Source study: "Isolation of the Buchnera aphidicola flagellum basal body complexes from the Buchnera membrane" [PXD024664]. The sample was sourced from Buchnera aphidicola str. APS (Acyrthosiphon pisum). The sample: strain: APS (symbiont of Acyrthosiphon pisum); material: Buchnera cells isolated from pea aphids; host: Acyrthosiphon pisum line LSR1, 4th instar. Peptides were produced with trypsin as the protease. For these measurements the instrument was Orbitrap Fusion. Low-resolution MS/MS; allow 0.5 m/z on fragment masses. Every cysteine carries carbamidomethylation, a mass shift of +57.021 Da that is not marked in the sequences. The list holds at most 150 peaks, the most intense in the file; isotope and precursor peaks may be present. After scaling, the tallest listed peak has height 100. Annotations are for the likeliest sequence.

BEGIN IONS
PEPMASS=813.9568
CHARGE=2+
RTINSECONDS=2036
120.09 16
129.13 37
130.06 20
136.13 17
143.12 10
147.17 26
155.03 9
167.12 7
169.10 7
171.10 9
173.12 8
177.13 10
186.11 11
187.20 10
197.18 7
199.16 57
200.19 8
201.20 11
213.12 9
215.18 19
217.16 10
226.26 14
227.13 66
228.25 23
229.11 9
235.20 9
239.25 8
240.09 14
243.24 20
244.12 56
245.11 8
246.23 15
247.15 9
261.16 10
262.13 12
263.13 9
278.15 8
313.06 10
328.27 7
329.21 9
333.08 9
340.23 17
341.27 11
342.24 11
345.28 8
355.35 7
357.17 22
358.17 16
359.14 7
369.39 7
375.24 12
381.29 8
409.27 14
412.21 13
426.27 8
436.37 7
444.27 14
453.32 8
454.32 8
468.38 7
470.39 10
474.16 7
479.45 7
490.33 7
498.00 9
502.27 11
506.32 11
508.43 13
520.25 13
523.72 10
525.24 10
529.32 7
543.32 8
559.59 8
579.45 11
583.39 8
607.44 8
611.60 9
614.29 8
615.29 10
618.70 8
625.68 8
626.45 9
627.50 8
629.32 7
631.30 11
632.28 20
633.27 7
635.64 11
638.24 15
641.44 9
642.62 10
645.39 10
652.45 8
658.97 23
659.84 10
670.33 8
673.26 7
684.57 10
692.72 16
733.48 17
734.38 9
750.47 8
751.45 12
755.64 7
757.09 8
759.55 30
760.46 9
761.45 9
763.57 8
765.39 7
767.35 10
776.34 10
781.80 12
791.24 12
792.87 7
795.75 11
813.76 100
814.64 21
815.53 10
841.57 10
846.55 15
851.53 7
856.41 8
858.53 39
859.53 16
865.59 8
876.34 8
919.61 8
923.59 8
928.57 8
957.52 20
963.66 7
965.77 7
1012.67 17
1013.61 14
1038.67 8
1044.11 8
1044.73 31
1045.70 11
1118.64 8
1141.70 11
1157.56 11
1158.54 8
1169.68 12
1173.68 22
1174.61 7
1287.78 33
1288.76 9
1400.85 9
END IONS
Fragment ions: 147.17 is y1; 244.12 is y2; 357.17 is y3; 444.27 is y4; 645.39 is y6; 759.55 is y7; 858.53 is y8; 957.52 is y9; 1044.73 is y10; 1173.68 is y11; 1287.78 is y12; 1400.85 is y13; 227.13 is b2; 340.23 is b3; 454.32 is b4; 583.39 is b5; 670.33 is b6; 129.13 is y1-H2O; 436.37 is b4-H2O; 652.45 is b6-H2O; 751.45 is b7-H2O; 851.53 is b8-NH3; 199.16 is a2; 760.46 is y7 13C; 859.53 is y8 13C; 1045.70 is y10 13C; 1174.61 is y11 13C; 1288.76 is y12 13C
Best hit: ILINESVVNSNSLPK 0.99
Formula: C71H123N19O24
Monoisotopic mass: 1625.8988 Da
Mass error: +0.1 ppm
Explained intensity: 31%
Cleavages seen: 12 of 14
Source protein: ATP-dependent Clp protease ATP-binding subunit ClpX (clpX, P57548)
Residues: 401-415